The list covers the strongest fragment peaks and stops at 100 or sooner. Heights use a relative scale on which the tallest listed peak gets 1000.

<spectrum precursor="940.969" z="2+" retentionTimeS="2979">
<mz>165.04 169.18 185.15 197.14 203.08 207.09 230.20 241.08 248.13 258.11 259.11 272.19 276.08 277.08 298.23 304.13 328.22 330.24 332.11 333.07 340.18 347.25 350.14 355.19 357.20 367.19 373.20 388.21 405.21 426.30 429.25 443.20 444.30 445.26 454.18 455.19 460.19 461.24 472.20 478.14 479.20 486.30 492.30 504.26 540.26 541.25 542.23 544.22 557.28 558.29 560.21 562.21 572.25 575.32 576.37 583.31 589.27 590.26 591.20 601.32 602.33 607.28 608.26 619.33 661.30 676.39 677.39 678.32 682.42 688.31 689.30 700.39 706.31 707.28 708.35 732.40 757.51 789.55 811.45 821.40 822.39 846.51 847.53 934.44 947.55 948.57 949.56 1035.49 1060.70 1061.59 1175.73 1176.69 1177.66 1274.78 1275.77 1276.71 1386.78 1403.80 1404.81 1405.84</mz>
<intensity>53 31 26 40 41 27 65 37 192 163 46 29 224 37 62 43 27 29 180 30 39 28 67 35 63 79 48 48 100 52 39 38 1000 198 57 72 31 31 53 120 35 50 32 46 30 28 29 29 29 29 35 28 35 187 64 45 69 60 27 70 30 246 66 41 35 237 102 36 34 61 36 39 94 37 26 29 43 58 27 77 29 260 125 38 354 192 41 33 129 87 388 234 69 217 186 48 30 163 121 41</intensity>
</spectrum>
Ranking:
1. DSFQEVDITGITMPVTK | confident, 99%
Mods: none | Explained intensity: 69% | Bonds covered: 14 of 16 | From protein: Acetolactate synthase (Ccel_0303, B8I5B0) | Residues: 111-127 | Taxon: Ruminiclostridium cellulolyticum
Annotated peaks: 185.15 -> b2-H2O, 203.08 -> b2, 230.20 -> y2-H2O, 248.13 -> y2, 330.24 -> y3-NH3, 332.11 -> b3-H2O, 347.25 -> y3, 350.14 -> b3, 426.30 -> y4-H2O, 444.30 -> y4, 445.26 -> y4 isotope, 460.19 -> b4-H2O, 478.14 -> b4, 479.20 -> b4 isotope, 558.29 -> y5-NH3, 575.32 -> y5, 576.37 -> y5 isotope, 589.27 -> b5-H2O, 607.28 -> b5, 608.26 -> b5 isotope, 676.39 -> y6, 677.39 -> y6 isotope, 688.31 -> b6-H2O, 706.31 -> b6, 707.28 -> b6 isotope, 789.55 -> y7, 821.40 -> b7, 822.39 -> b7 isotope, 846.51 -> y8, 847.53 -> y8 isotope, 934.44 -> b8, 947.55 -> y9, 948.57 -> y9 isotope, 1035.49 -> b9, 1060.70 -> y10, 1061.59 -> y10 isotope, 1175.73 -> y11, 1176.69 -> y11 isotope, 1274.78 -> y12, 1275.77 -> y12 isotope, 1386.78 -> y13-NH3, 1403.80 -> y13, 1404.81 -> y13 isotope

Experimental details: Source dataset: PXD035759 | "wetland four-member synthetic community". The sample: organism: Ruminiclostridium cellulolyticum + Desulfovibrio vulgaris + Methanospirillum hungatei + Methanosaeta concilii; strain: H10 + Hildenborough + JF-1 + GP6; material: cells (quad-culture cell pellet); medium: modified VM medium with 10 g/L cellulose. The protease used was trypsin. Instrument and fragmentation method: LTQ Orbitrap Elite, HCD. Low-resolution MS/MS; allow 0.5 m/z on fragment masses.